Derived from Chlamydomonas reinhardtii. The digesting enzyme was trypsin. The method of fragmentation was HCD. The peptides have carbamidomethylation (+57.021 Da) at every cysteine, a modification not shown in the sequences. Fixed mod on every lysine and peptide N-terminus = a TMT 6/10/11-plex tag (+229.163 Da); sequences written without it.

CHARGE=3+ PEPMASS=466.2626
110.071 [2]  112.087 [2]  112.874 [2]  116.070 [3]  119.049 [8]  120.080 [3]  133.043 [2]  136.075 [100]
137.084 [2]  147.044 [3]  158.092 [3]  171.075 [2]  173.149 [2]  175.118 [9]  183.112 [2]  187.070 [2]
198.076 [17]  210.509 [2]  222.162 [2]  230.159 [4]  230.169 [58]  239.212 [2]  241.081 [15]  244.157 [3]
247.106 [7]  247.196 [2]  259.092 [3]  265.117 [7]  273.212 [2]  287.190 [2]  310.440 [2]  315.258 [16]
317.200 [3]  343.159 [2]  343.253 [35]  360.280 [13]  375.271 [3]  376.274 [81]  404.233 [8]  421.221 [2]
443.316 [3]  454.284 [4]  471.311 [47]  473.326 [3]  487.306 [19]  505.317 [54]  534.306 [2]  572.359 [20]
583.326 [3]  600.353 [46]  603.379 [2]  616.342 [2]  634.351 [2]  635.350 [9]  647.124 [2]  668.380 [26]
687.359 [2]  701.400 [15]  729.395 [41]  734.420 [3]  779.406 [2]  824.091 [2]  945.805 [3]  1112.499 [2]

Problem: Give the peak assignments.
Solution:
imm. Y 136.08
tag ion 230.17
int. EE-H2O 241.08
y2-H2O++ 244.16
int. EE 259.09
a1 315.26
b1 343.25
y1 376.27
a2 443.32
b2-NH3 454.28
b2 471.31
y2-H2O 487.31
y2 505.32
a3 572.36
b3-NH3 583.33
b3 600.35
y3 668.38
a4 701.40
b4 729.40
y4-H2O 779.41

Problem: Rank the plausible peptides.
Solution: LQEEYEK (prob. 98%)

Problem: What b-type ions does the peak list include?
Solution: b1, b2, b3 and b4.

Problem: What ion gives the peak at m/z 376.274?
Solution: At m/z 376.274: y1, corresponding to the last residue (K), charge 1+.

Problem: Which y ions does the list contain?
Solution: y1, y2 and y3.

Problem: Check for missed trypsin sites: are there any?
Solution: None.